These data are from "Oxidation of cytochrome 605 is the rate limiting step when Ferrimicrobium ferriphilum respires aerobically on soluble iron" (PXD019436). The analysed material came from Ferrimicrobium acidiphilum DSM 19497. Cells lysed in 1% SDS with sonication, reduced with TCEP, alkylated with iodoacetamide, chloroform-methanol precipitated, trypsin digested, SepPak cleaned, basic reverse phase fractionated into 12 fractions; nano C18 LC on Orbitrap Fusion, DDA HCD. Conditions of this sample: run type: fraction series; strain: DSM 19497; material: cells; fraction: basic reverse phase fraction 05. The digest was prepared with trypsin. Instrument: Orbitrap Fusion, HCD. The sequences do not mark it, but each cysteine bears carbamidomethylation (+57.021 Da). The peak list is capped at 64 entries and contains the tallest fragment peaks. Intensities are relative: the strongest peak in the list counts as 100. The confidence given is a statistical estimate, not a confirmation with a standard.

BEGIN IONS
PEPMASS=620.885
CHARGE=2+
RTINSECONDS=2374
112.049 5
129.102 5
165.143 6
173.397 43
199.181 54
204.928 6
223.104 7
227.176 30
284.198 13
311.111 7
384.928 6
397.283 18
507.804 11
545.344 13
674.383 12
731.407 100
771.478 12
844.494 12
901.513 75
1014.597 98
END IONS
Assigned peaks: 545.344 -> y5; 674.383 -> y6 +E; 731.407 -> y7 +G; 844.494 -> y8 +I; 901.513 -> y9 +G; 1014.597 -> y10 +L; 507.804 -> y10 2+; 227.176 -> b2 +LI; 397.283 -> b4 +LG; 199.181 -> a2; 284.198 -> int ILG
Peptide: LILGIGETLVGR (0.99)
Mods: none; Calculated mass: 1239.7551 Da; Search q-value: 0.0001; Protein: Putative adenylyltransferase/sulfurtransferase MoeZ (moeZ, A0A0D8FYZ0); Position in protein: 329-340; Protein's organism: Ferrimicrobium acidiphilum; Measured neutral mass: 1239.755 Da; Residues whose order the peaks leave open: T8-R12